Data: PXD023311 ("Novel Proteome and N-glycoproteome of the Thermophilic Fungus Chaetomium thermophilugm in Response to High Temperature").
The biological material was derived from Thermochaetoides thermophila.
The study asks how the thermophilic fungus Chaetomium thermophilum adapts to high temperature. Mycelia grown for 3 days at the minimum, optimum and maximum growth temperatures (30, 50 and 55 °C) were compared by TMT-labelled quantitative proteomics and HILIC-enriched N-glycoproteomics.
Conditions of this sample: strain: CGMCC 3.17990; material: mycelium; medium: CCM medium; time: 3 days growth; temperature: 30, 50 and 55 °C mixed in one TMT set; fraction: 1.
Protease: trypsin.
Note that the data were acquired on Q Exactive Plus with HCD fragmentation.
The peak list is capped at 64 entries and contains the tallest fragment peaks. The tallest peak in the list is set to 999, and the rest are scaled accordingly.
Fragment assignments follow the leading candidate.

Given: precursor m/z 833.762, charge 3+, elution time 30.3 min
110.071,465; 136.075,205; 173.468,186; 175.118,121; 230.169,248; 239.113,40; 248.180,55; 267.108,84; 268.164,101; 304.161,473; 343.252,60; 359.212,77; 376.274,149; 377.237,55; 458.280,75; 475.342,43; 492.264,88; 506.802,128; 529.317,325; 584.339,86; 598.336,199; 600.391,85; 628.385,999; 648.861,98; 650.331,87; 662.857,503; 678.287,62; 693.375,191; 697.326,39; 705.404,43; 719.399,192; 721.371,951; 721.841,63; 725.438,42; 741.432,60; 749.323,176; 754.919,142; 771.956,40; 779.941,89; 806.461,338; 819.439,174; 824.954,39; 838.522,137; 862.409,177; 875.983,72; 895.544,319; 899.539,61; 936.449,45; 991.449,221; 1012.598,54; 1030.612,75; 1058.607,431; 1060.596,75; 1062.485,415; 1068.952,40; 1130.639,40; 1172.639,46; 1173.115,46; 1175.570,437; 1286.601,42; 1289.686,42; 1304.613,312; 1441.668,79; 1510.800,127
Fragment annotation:
175.118: y1
304.161: y2
678.287: y5
749.323: y6
862.409: y7
991.449: y8
1062.485: y9
1175.570: y10
1304.613: y11
1441.668: y12
936.449: y16++
359.212: b1
458.280: b2
529.317: b3
628.385: b4
725.438: b5
838.522: b6
895.544: b7
1058.607: b8
598.336: b9++
662.857: b10++
719.399: b11++
754.919: b12++
819.439: b13++
875.983: b14++
1286.601: y11-H2O
600.391: a4
1030.612: a8
239.113: internal HE-CO
267.108: internal HE
268.164: internal AVP
697.326: internal PIGYHE
110.071: immonium H
136.075: immonium Y
230.169: tag ion
First choice: (tmt)-EVAVPIGYHELAELAC(cam)VDER [0.99]
PTMs: a TMT 6/10/11-plex tag on the N-terminus and carbamidomethylation on C16 | Theoretical neutral mass: 2498.2678 Da | Explained intensity: 69% | Bond coverage: 17 of 19 | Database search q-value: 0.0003 | From protein: N-acetyltransferase-like protein (CTHT_0036120, G0S7A1) | Residues: 214-233 | Observed mass: 2498.264 Da | Residues whose order the peaks leave open: C16-D18